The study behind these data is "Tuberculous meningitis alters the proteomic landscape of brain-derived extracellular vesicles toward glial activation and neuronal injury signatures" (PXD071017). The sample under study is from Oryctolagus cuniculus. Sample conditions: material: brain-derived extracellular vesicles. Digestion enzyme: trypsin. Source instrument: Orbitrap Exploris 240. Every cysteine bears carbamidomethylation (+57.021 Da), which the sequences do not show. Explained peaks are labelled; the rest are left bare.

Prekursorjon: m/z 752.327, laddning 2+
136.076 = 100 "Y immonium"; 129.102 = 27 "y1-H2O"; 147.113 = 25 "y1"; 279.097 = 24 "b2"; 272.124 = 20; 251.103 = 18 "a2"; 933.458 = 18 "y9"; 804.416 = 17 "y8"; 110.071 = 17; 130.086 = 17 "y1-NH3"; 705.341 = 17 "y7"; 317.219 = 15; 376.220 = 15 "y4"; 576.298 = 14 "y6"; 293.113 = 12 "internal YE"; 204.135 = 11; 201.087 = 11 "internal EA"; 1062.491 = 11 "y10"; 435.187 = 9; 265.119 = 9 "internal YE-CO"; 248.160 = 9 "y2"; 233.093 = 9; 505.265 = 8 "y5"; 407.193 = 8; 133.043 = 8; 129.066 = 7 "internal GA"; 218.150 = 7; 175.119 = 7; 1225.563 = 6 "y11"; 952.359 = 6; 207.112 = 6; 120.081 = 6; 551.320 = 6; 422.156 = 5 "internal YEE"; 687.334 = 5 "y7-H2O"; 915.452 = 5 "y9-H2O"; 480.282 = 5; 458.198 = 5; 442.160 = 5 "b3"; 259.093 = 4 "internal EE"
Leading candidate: YDYEEVEAEGATK (99%)
Molecular formula: C65H94N14O27 | Cleavages seen: 10 of 12 | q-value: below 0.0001 | Protein match: Phosphoglucomutase-1 (PGM1, P00949) | Protein's organism: Oryctolagus cuniculus | Order not fixed by the main ion series: Y1-D2, G10-A11